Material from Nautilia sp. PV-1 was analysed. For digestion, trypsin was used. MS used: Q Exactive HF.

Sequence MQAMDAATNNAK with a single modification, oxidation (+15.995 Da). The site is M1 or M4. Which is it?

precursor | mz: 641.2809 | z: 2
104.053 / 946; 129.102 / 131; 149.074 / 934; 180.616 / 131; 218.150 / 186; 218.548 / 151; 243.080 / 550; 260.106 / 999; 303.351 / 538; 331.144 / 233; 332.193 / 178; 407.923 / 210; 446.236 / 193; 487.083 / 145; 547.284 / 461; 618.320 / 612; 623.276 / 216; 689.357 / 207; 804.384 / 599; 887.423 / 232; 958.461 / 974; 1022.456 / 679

The site of modification is M4; the peptide is MQAM[+15.9949]DAATNNAK. Fits M4, not M1: b(2) at 260.106, b(3) at 331.144 and y(10) at 1022.456.

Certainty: 99%
Matched peaks:
* 104.053 = immonium M
* 129.102 = y(1)-H2O
* 218.150 = y(2)
* 243.080 = b(2)-NH3
* 260.106 = b(2)
* 331.144 = b(3)
* 332.193 = y(3)
* 446.236 = y(4)
* 547.284 = y(5)
* 618.320 = y(6)
* 689.357 = y(7)
* 804.384 = y(8)
* 887.423 = y(9)-CH4SO
* 958.461 = y(10)-CH4SO
* 1022.456 = y(10)